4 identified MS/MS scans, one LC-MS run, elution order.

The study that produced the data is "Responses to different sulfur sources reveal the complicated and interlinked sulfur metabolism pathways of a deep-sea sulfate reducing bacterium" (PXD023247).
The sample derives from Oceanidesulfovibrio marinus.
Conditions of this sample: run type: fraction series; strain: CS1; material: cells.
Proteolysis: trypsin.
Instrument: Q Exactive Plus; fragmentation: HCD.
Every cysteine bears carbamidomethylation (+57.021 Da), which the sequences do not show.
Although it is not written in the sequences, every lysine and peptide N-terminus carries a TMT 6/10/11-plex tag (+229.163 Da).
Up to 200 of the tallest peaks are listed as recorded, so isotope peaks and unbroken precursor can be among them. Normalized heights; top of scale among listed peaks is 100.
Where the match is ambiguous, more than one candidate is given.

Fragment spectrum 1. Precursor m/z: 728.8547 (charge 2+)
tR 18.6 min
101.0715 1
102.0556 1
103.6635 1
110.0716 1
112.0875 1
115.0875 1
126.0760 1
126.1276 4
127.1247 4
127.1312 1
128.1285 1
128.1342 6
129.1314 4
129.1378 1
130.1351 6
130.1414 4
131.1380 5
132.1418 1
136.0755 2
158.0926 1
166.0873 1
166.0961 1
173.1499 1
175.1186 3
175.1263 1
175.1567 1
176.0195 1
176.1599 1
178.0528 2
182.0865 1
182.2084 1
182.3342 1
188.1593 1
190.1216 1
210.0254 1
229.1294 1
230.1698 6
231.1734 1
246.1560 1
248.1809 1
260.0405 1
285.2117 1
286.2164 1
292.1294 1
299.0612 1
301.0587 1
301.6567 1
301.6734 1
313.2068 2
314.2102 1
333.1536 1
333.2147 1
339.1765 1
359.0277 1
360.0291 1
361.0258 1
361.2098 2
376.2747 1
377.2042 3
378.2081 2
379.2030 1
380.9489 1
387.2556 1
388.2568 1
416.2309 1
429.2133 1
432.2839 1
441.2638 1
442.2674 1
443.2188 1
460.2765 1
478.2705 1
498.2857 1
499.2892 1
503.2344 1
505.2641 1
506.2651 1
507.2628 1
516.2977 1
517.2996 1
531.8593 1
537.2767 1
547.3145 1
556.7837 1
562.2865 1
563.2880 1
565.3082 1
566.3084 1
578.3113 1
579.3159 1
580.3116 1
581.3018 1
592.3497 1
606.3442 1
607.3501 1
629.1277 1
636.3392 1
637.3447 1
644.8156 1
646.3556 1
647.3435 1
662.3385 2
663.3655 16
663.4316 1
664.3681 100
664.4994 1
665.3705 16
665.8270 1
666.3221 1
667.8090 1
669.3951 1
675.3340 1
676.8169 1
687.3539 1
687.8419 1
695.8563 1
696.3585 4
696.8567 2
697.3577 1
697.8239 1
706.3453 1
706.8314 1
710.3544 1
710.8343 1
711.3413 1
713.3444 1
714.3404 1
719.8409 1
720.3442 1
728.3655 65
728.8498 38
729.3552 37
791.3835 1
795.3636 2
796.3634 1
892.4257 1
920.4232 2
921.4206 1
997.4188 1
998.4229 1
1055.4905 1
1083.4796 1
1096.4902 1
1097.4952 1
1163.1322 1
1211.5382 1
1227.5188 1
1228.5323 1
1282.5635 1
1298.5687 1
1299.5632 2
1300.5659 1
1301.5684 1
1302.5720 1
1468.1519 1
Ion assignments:
- 175.12: y(1) +R
- 246.16: y(2) +A
- 537.28: y(4) +YQ
- 666.32: y(5) +E
- 795.36: y(6) +E
- 997.42: y(8) +SD
- 1096.49: y(9) +V
- 361.21: b(1) +M
- 460.28: b(2) +V
- 547.31: b(3) +S
- 662.34: b(4) +D
- 791.38: b(5) +E
- 920.42: b(6) +E
- 1083.48: b(7) +Y
- 1211.54: b(8) +Q
- 158.09: y(1)-NH3
- 229.13: y(2)-NH3
- 442.27: b(2)-H2O
- 333.21: a(1)
- 432.28: a(2)
- 892.43: a(6)
- 1055.49: a(7)
- 719.84: precursor-H2O²⁺
- 728.85: precursor²⁺
- 101.07: Q immonium
- 102.06: E immonium
- 112.09: R-NH3 immonium
- 136.08: Y immonium
- 230.17: tag ion
- 126.13: reporter ion
- 127.12: reporter ion
- 127.13: reporter ion
- 128.13: reporter ion
- 128.13: reporter ion
- 129.13: reporter ion
- 129.14: reporter ion
- 130.14: reporter ion
- 130.14: reporter ion
- 131.14: reporter ion
- 132.14: reporter ion iso1
- 231.17: tag ion iso1
- 720.34: precursor-H2O²⁺ iso1
- 729.36: precursor²⁺ iso1
- 796.36: y(6) iso1
- 921.42: b(6) iso1
- 998.42: y(8) iso1
- 1097.50: y(9) iso1
Interpretation: MVSDEEYQAR
Conf.: 0.90
Next best: n/a
Formula: C58[13C]4H98N15[15N]O22S; Measured neutral mass: 1455.695 Da; Stretches of unproven order: none

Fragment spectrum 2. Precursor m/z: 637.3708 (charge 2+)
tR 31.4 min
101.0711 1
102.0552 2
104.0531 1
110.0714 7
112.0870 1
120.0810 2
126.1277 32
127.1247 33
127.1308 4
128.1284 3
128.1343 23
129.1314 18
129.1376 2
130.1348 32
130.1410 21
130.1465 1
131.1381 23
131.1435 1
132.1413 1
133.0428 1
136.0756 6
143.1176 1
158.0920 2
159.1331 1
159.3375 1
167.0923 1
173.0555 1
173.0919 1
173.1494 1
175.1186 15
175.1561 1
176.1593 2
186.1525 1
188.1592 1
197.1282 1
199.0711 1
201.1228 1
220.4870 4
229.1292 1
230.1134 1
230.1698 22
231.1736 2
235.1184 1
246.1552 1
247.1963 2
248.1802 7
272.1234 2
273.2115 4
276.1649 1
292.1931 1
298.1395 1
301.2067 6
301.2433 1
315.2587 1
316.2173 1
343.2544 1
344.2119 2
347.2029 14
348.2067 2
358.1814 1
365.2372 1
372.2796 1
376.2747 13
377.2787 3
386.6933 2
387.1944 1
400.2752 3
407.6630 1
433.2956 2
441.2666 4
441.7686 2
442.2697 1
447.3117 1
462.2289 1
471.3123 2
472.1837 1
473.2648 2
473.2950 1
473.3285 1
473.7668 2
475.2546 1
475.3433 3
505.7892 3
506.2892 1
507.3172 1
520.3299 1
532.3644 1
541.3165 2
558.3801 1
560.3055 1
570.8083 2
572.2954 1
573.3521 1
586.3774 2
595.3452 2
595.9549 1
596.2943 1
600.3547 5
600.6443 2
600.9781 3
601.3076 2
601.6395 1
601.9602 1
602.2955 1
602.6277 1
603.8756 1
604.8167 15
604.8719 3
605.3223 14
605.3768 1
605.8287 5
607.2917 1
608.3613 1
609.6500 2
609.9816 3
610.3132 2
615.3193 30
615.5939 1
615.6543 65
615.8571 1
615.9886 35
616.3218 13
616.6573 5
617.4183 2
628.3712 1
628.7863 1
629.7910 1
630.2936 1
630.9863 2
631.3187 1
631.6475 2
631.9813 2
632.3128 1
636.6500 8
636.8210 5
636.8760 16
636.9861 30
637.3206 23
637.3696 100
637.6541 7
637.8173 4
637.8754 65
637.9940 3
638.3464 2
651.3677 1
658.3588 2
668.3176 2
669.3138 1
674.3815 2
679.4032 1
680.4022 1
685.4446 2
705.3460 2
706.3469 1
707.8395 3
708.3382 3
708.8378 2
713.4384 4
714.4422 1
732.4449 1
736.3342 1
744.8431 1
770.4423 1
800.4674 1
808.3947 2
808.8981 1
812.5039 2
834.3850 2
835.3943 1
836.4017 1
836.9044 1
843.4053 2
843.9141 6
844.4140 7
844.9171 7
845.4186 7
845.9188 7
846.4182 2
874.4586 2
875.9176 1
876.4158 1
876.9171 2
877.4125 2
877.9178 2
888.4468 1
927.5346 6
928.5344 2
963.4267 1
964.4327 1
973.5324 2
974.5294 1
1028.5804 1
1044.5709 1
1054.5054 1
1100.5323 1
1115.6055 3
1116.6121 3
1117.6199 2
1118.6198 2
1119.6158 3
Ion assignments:
- 175.12: y(1) +R
- 246.16: y(2) +A
- 347.20: y(3) +T
- 462.23: y(4) +D
- 674.38: y(6) +IV
- 874.46: y(8) +AE
- 973.53: y(9) +V
- 301.21: b(1) +A
- 400.28: b(2) +V
- 471.31: b(3) +A
- 600.35: b(4) +E
- 713.44: b(5) +I
- 812.50: b(6) +V
- 927.53: b(7) +D
- 1028.58: b(8) +T
- 158.09: y(1)-NH3
- 229.13: y(2)-NH3
- 273.21: a(1)
- 372.28: a(2)
- 685.44: a(5)
- 637.37: precursor²⁺
- 102.06: E immonium
- 112.09: R-NH3 immonium
- 230.17: tag ion
- 126.13: reporter ion
- 127.12: reporter ion
- 127.13: reporter ion
- 128.13: reporter ion
- 128.13: reporter ion
- 129.13: reporter ion
- 129.14: reporter ion
- 130.13: reporter ion
- 130.14: reporter ion
- 130.15: reporter ion
- 131.14: reporter ion
- 131.14: reporter ion
- 132.14: reporter ion iso1
- 231.17: tag ion iso1
- 348.21: y(3) iso1
- 637.88: precursor²⁺ iso1
- 714.44: b(5) iso1
- 928.53: b(7) iso1
- 974.53: y(9) iso1
Interpretation: AVAEIVDTAR
Conf.: 0.99
Next best: n/a
Formula: C52[13C]4H97N14[15N]O18; Measured neutral mass: 1272.727 Da; Stretches of unproven order: none

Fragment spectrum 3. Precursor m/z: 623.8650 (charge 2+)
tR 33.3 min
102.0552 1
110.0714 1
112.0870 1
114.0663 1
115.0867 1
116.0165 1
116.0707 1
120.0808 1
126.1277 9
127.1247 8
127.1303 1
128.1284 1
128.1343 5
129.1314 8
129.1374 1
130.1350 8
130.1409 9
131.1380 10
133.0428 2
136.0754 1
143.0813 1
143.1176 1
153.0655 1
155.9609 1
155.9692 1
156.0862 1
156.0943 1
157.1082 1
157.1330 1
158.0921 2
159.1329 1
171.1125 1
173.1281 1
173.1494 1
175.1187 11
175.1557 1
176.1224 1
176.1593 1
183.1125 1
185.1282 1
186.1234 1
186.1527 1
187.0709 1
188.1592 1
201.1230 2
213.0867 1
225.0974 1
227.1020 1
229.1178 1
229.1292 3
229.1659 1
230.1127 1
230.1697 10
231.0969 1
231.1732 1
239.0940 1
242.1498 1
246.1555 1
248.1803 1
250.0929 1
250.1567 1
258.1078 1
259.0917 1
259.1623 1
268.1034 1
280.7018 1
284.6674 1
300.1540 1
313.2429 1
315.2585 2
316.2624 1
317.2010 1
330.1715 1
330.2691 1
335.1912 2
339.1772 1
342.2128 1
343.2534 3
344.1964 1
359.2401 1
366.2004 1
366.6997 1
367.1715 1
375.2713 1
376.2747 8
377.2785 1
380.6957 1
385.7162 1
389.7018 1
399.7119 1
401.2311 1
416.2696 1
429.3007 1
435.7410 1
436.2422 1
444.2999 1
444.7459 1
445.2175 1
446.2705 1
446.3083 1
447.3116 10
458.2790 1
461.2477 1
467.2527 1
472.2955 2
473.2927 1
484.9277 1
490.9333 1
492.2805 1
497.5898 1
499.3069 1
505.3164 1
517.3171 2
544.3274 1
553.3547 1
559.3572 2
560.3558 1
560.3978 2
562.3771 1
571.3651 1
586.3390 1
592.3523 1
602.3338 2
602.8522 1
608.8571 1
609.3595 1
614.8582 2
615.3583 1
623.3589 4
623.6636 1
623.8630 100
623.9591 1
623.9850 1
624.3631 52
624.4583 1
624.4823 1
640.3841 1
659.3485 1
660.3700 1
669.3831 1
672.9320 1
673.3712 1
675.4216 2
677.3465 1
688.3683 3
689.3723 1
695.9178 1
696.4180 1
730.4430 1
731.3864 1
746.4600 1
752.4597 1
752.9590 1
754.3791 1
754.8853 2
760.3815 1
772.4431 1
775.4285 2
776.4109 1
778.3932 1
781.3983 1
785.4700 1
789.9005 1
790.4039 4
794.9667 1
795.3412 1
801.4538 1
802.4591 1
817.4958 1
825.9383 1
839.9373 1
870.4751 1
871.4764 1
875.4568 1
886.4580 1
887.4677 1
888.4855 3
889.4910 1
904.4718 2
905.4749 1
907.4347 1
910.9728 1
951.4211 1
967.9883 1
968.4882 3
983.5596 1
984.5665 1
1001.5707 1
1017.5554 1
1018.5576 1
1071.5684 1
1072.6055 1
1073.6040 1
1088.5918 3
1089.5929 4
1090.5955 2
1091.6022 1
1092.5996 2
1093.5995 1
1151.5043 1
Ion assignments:
- 175.12: y(1) +R
- 246.16: y(2) +A
- 359.24: y(3) +I
- 446.27: y(4) +S
- 559.36: y(5) +L
- 775.43: y(7) +SE
- 904.47: y(8) +E
- 343.25: b(1) +I
- 472.30: b(2) +E
- 688.37: b(4) +SE
- 801.45: b(5) +L
- 888.49: b(6) +S
- 1001.57: b(7) +I
- 1072.61: b(8) +A
- 157.11: y(1)-H2O
- 158.09: y(1)-NH3
- 229.13: y(2)-NH3
- 342.21: y(3)-NH3
- 886.46: y(8)-H2O
- 870.48: b(6)-H2O
- 983.56: b(7)-H2O
- 315.26: a(1)
- 444.30: a(2)
- 614.86: precursor-H2O²⁺
- 623.86: precursor²⁺
- 102.06: E immonium
- 112.09: R-NH3 immonium
- 230.17: tag ion
- 126.13: reporter ion
- 127.12: reporter ion
- 127.13: reporter ion
- 128.13: reporter ion
- 128.13: reporter ion
- 129.13: reporter ion
- 129.14: reporter ion
- 130.14: reporter ion
- 130.14: reporter ion
- 131.14: reporter ion
- 176.12: y(1) iso1
- 231.17: tag ion iso1
- 316.26: a(1) iso1
- 560.36: y(5) iso1
- 615.36: precursor-H2O²⁺ iso1
- 624.36: precursor²⁺ iso1
- 689.37: b(4) iso1
- 802.46: b(5) iso1
- 871.48: b(6)-H2O iso1
- 887.47: y(8)-H2O iso1
- 889.49: b(6) iso1
- 905.47: y(8) iso1
- 984.57: b(7)-H2O iso1
- 1073.60: b(8) iso1
Interpretation: IESELSIAR
Conf.: 0.99
Next best: n/a
Formula: C51[13C]4H96N13[15N]O18; Measured neutral mass: 1245.715 Da; Stretches of unproven order: S3-E4
Probably mixed in: SVTCTEEDKAVAADLAK (4+, m/z 624.60): y(1) 376.27, b(2) 416.27, y(2) 447.31, b(3) 517.32, y(3) 560.40, y(4) 675.42, b(4) 677.35, y(5) 746.46, b(5) 778.39, y(6) 817.50, b(6) 907.43, b(8) 1151.50

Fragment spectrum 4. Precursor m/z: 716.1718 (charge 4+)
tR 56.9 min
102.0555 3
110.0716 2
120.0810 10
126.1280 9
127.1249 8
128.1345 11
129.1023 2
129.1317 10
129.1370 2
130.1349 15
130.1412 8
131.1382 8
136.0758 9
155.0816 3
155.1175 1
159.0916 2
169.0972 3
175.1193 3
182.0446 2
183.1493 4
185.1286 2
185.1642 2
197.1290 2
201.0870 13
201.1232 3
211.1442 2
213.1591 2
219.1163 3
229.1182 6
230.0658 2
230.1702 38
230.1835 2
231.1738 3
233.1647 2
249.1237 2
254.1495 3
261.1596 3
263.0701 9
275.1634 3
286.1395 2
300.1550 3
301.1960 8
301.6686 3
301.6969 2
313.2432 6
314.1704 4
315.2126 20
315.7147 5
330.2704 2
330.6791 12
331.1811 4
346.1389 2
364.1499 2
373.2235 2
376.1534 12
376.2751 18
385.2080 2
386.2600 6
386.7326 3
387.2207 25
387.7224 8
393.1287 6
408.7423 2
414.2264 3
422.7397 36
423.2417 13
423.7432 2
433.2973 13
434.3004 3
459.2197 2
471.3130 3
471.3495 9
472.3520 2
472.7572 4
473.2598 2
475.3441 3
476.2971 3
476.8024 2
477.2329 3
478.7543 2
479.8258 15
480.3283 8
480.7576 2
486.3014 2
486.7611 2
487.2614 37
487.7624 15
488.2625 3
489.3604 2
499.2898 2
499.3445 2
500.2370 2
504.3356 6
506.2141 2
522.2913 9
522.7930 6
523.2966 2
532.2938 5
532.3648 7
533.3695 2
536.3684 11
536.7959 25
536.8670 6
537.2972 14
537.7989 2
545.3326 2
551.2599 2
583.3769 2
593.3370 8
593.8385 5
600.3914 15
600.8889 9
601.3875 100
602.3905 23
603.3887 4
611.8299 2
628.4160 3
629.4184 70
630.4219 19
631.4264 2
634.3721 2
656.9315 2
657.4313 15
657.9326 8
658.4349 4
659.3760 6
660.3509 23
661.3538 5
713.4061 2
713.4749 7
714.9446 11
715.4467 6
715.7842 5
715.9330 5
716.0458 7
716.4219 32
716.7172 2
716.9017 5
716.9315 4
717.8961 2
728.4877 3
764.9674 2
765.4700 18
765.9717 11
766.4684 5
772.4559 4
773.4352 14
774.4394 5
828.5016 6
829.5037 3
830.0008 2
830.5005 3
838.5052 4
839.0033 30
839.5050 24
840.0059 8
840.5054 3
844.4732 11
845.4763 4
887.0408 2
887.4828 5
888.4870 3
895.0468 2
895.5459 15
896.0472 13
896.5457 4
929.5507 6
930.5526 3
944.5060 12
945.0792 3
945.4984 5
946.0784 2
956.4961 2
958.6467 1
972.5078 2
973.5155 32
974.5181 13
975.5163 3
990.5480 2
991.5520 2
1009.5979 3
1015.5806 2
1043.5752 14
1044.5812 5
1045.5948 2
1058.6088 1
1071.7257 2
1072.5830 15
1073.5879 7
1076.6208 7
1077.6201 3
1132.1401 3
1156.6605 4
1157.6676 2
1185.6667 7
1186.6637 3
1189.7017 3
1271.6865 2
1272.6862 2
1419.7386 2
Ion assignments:
- 376.28: y(1) +K
- 433.30: y(2) +G
- 504.34: y(3) +A
- 601.39: y(4) +P
- 301.20: y(4)²⁺
- 958.65: y(5) +K
- 479.83: y(5)²⁺
- 1071.73: y(6) +L
- 536.37: y(6)²⁺
- 657.43: y(8)²⁺ +LE
- 765.47: y(10)²⁺ +TD
- 839.00: y(11)²⁺ +F
- 895.55: y(12)²⁺ +L
- 945.08: y(13)²⁺ +V
- 1009.60: y(14)²⁺ +E
- 532.29: b(3) +SSQ
- 660.35: b(4) +Q
- 773.44: b(5) +L
- 844.47: b(6) +A
- 973.52: b(7) +E
- 1072.58: b(8) +V
- 1185.67: b(9) +L
- 583.38: y(4)-H2O
- 471.31: y(5)-NH3²⁺
- 956.50: b(7)-NH3
- 1157.67: a(9)
- 169.10: PA internal
- 185.13: LA internal
- 185.16: VL-CO internal
- 201.09: AE internal
- 201.12: EV-CO internal
- 213.16: VL internal
- 229.12: EV internal
- 233.16: LF-CO internal
- 249.12: FT internal
- 261.16: LF internal
- 300.16: AEV internal
- 314.17: LAE internal
- 346.14: FTD-H2O internal
- 364.15: FTD internal
- 471.35: LK internal
- 477.23: LFTD internal
- 600.39: ELK internal
- 713.47: LELK internal
- 102.06: E immonium
- 120.08: F immonium
- 230.17: tag ion
- 126.13: reporter ion
- 127.12: reporter ion
- 128.13: reporter ion
- 129.13: reporter ion
- 129.14: reporter ion
- 130.13: reporter ion
- 130.14: reporter ion
- 131.14: reporter ion
- 231.17: tag ion iso1
- 301.70: y(4)²⁺ iso1
- 434.30: y(2) iso1
- 472.35: LK internal iso1
- 480.33: y(5)²⁺ iso1
- 536.87: y(6)²⁺ iso1
- 602.39: y(4) iso1
- 603.39: y(4) iso2
- 657.93: y(8)²⁺ iso1
- 658.43: y(8)²⁺ iso2
- 661.35: b(4) iso1
- 765.97: y(10)²⁺ iso1
- 766.47: y(10)²⁺ iso2
- 774.44: b(5) iso1
- 839.51: y(11)²⁺ iso1
- 840.01: y(11)²⁺ iso2
- 840.51: y(11)²⁺ iso3
- 845.48: b(6) iso1
- 896.05: y(12)²⁺ iso1
- 896.55: y(12)²⁺ iso2
- 974.52: b(7) iso1
- 975.52: b(7) iso2
- 1073.59: b(8) iso1
- 1186.66: b(9) iso1
Interpretation: SSQQLAEVLFTDLELKPAGK
Conf.: 0.99
Next best: n/a
Formula: C121[13C]12H220N27[15N]3O38; Measured neutral mass: 2860.658 Da; Stretches of unproven order: S1-Q3, T11-D12, L13-E14
Probably mixed in: AGIGMLDGVLDM(+15.99)VPGVK (3+, m/z 716.07): y(2) 475.34, y(3) 532.36, y(4) 629.42, b(5) 659.38, y(5) 728.49, b(6) 772.46, b(7) 887.48, b(8) 944.51, y(7) 990.55, b(9) 1043.58, b(10) 1156.66, b(11) 1271.69